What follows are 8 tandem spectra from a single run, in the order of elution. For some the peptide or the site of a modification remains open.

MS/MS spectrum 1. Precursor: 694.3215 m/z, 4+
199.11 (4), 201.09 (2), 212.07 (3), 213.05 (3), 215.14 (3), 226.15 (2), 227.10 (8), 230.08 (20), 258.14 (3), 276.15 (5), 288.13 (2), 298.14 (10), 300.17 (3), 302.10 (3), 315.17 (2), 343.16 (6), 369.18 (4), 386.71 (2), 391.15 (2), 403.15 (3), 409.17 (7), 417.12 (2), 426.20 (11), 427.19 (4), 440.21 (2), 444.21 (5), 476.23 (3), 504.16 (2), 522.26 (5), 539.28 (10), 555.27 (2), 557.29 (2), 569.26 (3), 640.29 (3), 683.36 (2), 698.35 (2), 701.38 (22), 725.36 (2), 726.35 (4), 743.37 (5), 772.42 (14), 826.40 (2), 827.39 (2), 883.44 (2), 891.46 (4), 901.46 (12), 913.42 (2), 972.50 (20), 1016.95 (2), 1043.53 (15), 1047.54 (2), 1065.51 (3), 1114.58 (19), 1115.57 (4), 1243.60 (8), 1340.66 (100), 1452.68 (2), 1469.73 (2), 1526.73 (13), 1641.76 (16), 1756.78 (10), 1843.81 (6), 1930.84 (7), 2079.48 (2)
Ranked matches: {"DNLTLWTSSDN[Deamidated]GEPEAAAEAPKAEEK": "probable"}
Marked peaks:
- 1340.66: y(13)
- 701.38: y(6)
- 972.50: y(9)
- 230.08: b(2)
- 1114.58: y(11)
- 1641.76: y(16)
- 1043.53: y(10)
- 772.42: y(7)
- 1526.73: y(15)
- 901.46: y(8)
- 426.20: b(4)-H2O
- 1756.78: y(17)
- 298.14: PEA internal
- 539.28: b(5)-H2O
- 1243.60: y(12)
- 227.10: EP internal
- 1930.84: y(19)
- 343.16: b(3)
- 1843.81: y(18)
- 276.15: y(2)
- 743.37: b(6)
- 444.21: b(4)
- 199.11: EP-CO internal
- 726.35: b(6)-NH3
- 369.18: PEAA internal
- 427.19: b(4)-NH3
- 476.23: y(4)
- 569.26: PEAAAE internal
- 215.14: LT internal
- 213.05: b(2)-NH3
- 302.10: N[Deamidated]GE internal
- 258.14: y(7)^3
- 300.17: LW internal
- 212.07: b(2)-H2O
- 555.27: PKAEE internal
- 557.29: b(5)
- 417.12: DN[Deamidated]GE internal
- 725.36: b(6)-H2O
- 315.17: a(3)
- 1452.68: y(14)-NH3
- 1469.73: y(14)
- 440.21: PEAAA internal
- 827.39: b(7)-NH3
- 883.44: y(8)-H2O
- 826.40: b(7)-H2O
- 288.13: WT internal
- 201.09: EA internal
- 386.71: y(7)^2
- 226.15: PK internal
- 683.36: y(6)-H2O
- 913.42: y(18)-H2O^2

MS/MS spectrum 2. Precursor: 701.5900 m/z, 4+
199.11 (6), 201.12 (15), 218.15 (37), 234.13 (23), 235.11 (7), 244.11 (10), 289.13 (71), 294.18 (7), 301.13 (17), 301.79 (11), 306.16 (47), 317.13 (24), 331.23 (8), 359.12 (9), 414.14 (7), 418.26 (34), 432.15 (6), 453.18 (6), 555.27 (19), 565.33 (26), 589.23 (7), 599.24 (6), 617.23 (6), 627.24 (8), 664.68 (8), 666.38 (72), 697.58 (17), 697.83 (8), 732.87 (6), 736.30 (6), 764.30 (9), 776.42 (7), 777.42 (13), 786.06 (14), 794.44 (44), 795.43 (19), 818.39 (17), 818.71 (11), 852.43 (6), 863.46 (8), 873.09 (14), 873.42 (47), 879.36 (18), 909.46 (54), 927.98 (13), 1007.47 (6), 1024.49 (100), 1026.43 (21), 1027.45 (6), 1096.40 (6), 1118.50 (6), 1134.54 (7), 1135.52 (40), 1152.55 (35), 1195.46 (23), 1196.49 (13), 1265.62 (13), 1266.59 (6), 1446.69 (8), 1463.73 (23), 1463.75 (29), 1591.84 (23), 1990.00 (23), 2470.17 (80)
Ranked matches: {"WFDSNYHYVKPTLQDN[Deamidated]QTFSLAK": "probable", "WFDSNYHYVKPTLQDNQ[Deamidated]TFSLAK": "unlikely"}
Positional isomers that this scan does not fully resolve.
Marked peaks for the leading candidate:
- 1024.49: y(9)
- 2470.17: y(21)
- 666.38: y(6)
- 909.46: y(8)
- 306.16: a(2)
- 794.44: y(7)
- 1135.52: y(10)-NH3
- 218.15: y(2)
- 1152.55: y(10)
- 418.26: y(4)
- 565.33: y(5)
- 1463.73: y(13)
- 1591.84: y(14)
- 555.27: PTLQD internal
- 301.13: YH internal
- 201.12: y(2)-NH3
- 873.09: y(22)^3
- 777.42: y(7)-NH3
- 1265.62: y(11)
- 331.23: y(3)
- 1446.69: y(13)-NH3
- 776.42: y(7)-H2O
- 1134.54: y(10)-H2O
- 235.11: FS internal
- 1007.47: y(9)-NH3
- 1096.40: b(8)-NH3
- 199.11: PT internal

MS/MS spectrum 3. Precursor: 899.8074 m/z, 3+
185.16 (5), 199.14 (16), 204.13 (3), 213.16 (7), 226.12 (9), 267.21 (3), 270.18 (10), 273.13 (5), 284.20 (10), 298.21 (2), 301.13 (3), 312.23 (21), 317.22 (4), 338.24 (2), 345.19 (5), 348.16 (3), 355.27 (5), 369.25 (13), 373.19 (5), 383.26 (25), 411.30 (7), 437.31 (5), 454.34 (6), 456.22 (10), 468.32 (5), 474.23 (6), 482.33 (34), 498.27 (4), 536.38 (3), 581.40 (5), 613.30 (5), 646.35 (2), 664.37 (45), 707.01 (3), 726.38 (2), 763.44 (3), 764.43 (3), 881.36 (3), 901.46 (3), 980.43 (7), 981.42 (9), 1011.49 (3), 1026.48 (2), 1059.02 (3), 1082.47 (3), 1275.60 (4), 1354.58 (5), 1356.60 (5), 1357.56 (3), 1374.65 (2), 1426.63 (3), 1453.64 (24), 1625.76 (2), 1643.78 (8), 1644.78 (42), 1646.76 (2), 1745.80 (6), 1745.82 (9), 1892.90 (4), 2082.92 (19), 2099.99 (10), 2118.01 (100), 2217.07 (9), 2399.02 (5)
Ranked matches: {"VVLVAVPGAFTPTC[Carbamidomethyl]QQ[Deamidated]QHVPSYLGK": "unlikely", "VVLVAVPGAFTPTC[Carbamidomethyl]QQQ[Deamidated]HVPSYLGK": "unlikely", "VVLVAVPGAFTPTC[Carbamidomethyl]Q[Deamidated]QQHVPSYLGK": "unlikely"}
Positional isomers that this scan does not fully resolve.
Marked peaks for the leading candidate:
- 664.37: y(6)
- 482.33: b(5)
- 383.26: VLVA internal
- 312.23: b(3)
- 199.14: b(2)
- 284.20: LVA internal
- 270.18: VAV internal
- 2099.99: y(19)-NH3
- 226.12: PGA internal
- 1643.78: y(14)
- 411.30: b(4)
- 474.23: PGAFT internal
- 454.34: a(5)
- 581.40: b(6)
- 373.19: PGAF internal
- 317.22: y(3)
- 204.13: y(2)
- 763.44: y(7)
- 348.16: PSY internal
- 646.35: y(6)-H2O

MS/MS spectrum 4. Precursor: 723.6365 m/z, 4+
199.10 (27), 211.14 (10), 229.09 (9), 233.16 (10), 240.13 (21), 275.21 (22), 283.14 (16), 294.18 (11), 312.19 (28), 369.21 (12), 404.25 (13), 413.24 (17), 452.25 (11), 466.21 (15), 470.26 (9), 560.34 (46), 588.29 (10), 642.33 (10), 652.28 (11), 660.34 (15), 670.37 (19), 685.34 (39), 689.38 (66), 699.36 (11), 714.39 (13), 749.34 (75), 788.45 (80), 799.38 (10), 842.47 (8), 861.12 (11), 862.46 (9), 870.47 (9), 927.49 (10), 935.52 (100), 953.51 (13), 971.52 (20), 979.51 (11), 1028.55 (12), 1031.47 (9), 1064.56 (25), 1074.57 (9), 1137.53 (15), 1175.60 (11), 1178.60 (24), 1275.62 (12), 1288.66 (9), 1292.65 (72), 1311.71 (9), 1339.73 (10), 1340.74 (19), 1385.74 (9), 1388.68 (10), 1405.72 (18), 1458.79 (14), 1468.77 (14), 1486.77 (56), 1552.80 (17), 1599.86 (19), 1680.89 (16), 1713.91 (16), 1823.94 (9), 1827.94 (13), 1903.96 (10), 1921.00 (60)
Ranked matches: {"TPITGPFKQ[Deamidated]PTGLFINNEFVEGVEKK": "confident"}
Marked peaks:
- 935.52: y(8)
- 788.45: y(7)
- 1292.65: y(11)
- 689.38: y(6)
- 1921.00: y(17)
- 1486.77: b(14)
- 560.34: y(5)
- 312.19: b(3)
- 1064.56: y(9)
- 1178.60: y(10)
- 275.21: y(2)
- 971.52: b(9)
- 1599.86: b(15)
- 670.37: b(13)^2
- 1405.72: y(12)
- 1552.80: y(13)
- 413.24: b(4)
- 1713.91: b(16)
- 1468.77: b(14)-H2O
- 1458.79: a(14)
- 1827.94: b(17)
- 953.51: b(9)-H2O
- 714.39: b(7)
- 404.25: y(3)
- 1275.62: y(11)-NH3
- 369.21: PITG internal
- 452.25: b(5)-H2O
- 294.18: b(3)-H2O
- 1388.68: y(12)-NH3
- 211.14: PI internal
- 1903.96: y(17)-NH3
- 1339.73: b(13)
- 1823.94: y(16)
- 470.26: b(5)
- 229.09: NN internal
- 842.47: b(8)

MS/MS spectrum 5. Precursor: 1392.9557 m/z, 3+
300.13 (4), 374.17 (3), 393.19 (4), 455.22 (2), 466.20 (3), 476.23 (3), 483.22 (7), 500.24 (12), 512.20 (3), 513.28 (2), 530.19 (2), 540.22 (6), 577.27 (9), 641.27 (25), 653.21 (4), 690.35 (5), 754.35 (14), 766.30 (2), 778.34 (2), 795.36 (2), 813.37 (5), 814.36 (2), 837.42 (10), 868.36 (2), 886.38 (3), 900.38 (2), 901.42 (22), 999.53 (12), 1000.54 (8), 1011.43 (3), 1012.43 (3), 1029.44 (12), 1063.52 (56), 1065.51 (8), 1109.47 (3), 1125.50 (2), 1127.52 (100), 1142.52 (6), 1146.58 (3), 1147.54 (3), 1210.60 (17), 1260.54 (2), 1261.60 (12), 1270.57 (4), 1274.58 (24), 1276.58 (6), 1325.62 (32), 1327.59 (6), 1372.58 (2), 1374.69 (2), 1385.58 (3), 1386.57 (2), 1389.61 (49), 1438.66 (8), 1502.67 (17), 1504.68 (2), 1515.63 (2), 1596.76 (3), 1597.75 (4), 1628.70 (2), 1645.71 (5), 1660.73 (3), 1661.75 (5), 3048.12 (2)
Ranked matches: {"SLGQNPSESELQDM[Oxidation]INEVDADNNGTIDFPEFLTMM[Dioxidation]AR": "unlikely", "SLGQNPSESELQDM[Oxidation]INEVDADNNGTIDFPEFLTM[Dioxidation]MAR": "unlikely"}
Positional isomers that this scan does not fully resolve.
Marked peaks for the leading candidate:
- 1127.52: y(9)
- 1389.61: y(11)
- 641.27: y(5)
- 1274.58: y(10)
- 901.42: y(7)
- 1502.67: y(12)
- 754.35: y(6)
- 500.24: b(5)
- 1029.44: b(10)
- 483.22: b(5)-NH3
- 1142.52: b(11)
- 540.22: y(4)
- 1645.71: b(15)
- 813.37: b(8)
- 1270.57: b(12)
- 300.13: GQN internal
- 1012.43: b(10)-NH3
- 1011.43: b(10)-H2O
- 374.17: FPE internal
- 1372.58: y(11)-NH3
- 795.36: b(8)-H2O
- 1628.70: b(15)-NH3
- 1515.63: b(14)-NH3
- 1125.50: b(11)-NH3

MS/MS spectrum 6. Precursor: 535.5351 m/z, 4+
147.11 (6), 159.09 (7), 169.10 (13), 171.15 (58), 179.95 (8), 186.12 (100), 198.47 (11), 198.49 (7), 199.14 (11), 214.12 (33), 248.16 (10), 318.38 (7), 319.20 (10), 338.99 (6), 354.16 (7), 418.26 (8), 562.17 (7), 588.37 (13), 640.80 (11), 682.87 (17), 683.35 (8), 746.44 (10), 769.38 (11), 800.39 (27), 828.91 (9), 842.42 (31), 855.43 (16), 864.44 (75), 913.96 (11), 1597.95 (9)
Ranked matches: {"NVVVAYEPIWAIGTGLVATK + a calcium ion in place of two protons (+37.947 Da) (site open)": "probable"}
Marked peaks:
- 186.12: a(2)
- 864.44: y(16)^2
- 171.15: VV-CO internal
- 214.12: b(2)
- 855.43: y(16)-H2O^2
- 588.37: y(6)
- 199.14: VV internal
- 913.96: y(17)^2
- 319.20: y(3)
- 248.16: y(2)
- 746.44: y(8)
- 828.91: y(15)^2
- 418.26: y(4)
- 159.09: immonium W
- 147.11: y(1)

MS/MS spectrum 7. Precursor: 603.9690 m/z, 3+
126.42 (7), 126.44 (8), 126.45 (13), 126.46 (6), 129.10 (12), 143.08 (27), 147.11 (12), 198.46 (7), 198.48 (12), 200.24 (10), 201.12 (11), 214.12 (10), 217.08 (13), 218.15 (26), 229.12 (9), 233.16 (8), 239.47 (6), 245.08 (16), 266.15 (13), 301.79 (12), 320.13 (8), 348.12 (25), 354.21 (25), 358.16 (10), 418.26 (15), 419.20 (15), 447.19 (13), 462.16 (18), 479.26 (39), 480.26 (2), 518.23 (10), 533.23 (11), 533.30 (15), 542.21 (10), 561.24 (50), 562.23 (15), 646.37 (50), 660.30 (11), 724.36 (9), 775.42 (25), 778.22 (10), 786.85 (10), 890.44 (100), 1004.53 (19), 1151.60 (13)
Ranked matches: {"AAAPC[Trioxidation]VVFLDELDSIAK": "probable"}
Marked peaks:
- 890.44: y(8)
- 646.37: y(6)
- 561.24: b(6)
- 143.08: b(2)
- 218.15: y(2)
- 348.12: PC[Trioxidation]V internal
- 775.42: y(7)
- 462.16: b(5)
- 245.08: DE internal
- 418.26: y(4)
- 217.08: DE-CO internal
- 447.19: PC[Trioxidation]VV internal
- 147.11: y(1)
- 129.10: y(1)-H2O
- 660.30: b(7)
- 201.12: y(2)-NH3
- 214.12: b(3)
- 358.16: LDE internal
- 229.12: LD internal

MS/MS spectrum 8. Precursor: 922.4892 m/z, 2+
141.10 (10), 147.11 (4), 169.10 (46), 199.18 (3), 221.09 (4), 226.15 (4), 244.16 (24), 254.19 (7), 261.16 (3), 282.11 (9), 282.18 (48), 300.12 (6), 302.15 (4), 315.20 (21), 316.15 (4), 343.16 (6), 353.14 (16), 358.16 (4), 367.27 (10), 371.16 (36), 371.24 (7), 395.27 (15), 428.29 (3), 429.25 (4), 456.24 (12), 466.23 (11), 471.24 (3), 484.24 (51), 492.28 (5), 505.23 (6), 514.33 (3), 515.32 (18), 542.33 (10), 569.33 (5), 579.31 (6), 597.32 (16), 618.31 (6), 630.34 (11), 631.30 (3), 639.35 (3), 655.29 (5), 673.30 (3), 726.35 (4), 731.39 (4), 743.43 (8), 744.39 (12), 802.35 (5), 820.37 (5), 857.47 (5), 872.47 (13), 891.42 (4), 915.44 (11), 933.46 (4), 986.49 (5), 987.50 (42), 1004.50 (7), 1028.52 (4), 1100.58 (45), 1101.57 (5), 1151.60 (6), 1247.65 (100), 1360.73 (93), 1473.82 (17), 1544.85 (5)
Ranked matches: {"N[Deamidated]SPAIIFIDEIDSIAPK": "confident"}
Marked peaks:
- 1247.65: y(11)
- 1360.73: y(12)
- 484.24: b(5)
- 282.18: PAI internal
- 169.10: PA internal
- 1100.58: y(10)
- 987.50: y(9)
- 371.16: b(4)
- 244.16: y(2)
- 315.20: y(3)
- 515.32: y(5)
- 1473.82: y(13)
- 353.14: b(4)-H2O
- 597.32: b(6)
- 395.27: PAII internal
- 872.47: y(8)
- 456.24: a(5)
- 744.39: b(7)
- 630.34: y(6)
- 466.23: b(5)-H2O
- 141.10: PA-CO internal
- 542.33: PAIIF internal
- 282.11: b(3)-H2O
- 743.43: y(7)
- 579.31: b(6)-H2O
- 300.12: b(3)
- 505.23: FIDE internal
- 343.16: a(4)
- 1544.85: y(14)
- 316.15: IDS internal
- 226.15: y(2)-H2O
- 147.11: y(1)
- 358.16: IDE internal
- 428.29: y(4)
- 261.16: IF internal
- 471.24: IDEI internal

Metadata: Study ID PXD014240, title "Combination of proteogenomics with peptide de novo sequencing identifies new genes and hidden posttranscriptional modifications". Biological source: Sordaria macrospora. The sample: strain: R19027 (wild type); genotype: wild type; genome: PRJNA391581; material: mycelium; time: 7 days; medium: BMM liquid medium; method: trypsin digestion, pH 8. Digested with trypsin.